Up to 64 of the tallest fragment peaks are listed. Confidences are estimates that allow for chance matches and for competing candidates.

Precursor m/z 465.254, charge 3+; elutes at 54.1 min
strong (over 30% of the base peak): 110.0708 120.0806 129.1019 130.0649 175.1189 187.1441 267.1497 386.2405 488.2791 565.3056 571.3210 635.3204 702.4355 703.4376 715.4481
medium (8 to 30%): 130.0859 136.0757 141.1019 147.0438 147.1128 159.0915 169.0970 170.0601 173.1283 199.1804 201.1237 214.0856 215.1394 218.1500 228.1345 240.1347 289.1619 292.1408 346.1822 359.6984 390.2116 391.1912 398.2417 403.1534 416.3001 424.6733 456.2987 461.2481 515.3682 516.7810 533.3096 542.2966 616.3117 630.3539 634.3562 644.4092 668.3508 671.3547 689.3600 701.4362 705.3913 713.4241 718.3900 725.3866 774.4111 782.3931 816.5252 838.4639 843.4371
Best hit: KSLSWSATFPAAK
Conf.: 99%
Chemical formula: C65H100N16O18
Calculated monoisotopic mass: 1392.7402 Da
Matched intensity: 31%
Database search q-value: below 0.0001
Residues whose order the peaks leave open: K1-S6, P10-A11
Fragment ions: 147.1128 y1 +K, 218.1500 y2 +A, 386.2405 y4 +PA, 533.3096 y5 +F, 634.3562 y6 +T, 705.3913 y7 +A, 689.3600 b6, 129.1019 y1-18, 130.0859 y1-17, 201.1237 y2-17, 774.4111 y8-18, 398.2417 b4-18, 671.3547 b6-18, 843.4371 b8-18, 240.1347 internal-PAA, 120.0806 imm(F), 159.0915 imm(W)

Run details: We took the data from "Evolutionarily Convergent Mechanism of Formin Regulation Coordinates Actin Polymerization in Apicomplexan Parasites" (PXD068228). Biological source: Toxoplasma gondii ME49. Bead-bound proteins boiled in reducing buffer, partly separated on 12% Bis-Tris gel, Coomassie-stained, excised, reduced, alkylated, trypsin-digested in gel; 2 h C18 nanoLC on Orbitrap Eclipse, data-dependent HCD MS2. Conditions of this sample: strain: ME49; extract: in-gel tryptic digest. Proteins were proteolysed with trypsin. Data acquired on Orbitrap Eclipse.